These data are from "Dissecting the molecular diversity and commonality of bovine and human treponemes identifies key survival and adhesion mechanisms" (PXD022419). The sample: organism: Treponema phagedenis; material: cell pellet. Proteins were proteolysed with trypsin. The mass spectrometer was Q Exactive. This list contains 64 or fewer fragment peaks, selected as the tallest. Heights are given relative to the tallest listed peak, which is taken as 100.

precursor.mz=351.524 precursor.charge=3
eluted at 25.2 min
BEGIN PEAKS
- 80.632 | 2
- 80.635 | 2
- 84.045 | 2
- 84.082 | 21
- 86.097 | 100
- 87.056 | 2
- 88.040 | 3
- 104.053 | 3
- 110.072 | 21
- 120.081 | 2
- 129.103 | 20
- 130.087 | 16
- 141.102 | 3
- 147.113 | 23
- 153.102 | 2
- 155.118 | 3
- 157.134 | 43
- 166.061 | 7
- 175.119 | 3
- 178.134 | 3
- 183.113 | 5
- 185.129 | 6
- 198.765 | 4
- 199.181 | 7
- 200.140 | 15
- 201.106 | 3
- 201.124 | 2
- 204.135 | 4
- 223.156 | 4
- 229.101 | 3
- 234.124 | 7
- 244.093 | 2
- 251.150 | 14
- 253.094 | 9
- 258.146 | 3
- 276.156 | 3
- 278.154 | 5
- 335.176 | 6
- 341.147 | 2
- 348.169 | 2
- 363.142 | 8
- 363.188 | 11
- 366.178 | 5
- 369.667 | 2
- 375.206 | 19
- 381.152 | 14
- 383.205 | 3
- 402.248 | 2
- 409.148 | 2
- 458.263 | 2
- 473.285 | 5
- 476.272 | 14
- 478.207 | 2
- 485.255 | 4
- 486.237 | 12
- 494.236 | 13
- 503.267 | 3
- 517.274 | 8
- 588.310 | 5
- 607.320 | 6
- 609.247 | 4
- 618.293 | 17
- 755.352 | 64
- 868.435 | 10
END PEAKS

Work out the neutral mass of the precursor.
(m/z − 1.00728) × 3 = 1051.550 Da.

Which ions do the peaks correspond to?
147.113 y1
278.154 y2
375.206 y3
503.267 y4
618.293 y5
755.352 y6
868.435 y7
185.129 b2
129.103 y1-H2O
130.087 y1-NH3
485.255 y4-H2O
486.237 y4-NH3
369.667 y6-NH3++
157.134 a2
201.106 int PM-CO
223.156 int LH-CO
229.101 int PM
244.093 int DQ
251.150 int LH
253.094 int HD
341.147 int DQP
366.178 int LHD
381.152 int HDQ
478.207 int HDQP
494.236 int LHDQ
84.045 immonium Q-NH3
84.082 immonium K-NH3
86.097 immonium L/I
88.040 immonium D
104.053 immonium M
110.072 immonium H

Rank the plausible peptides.
ALLHDQPMK
Est. probability: 0.99

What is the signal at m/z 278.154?
m/z 278.154 = y2; the last 2 residues (MK), charge 1+.

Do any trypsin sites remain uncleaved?
Zero.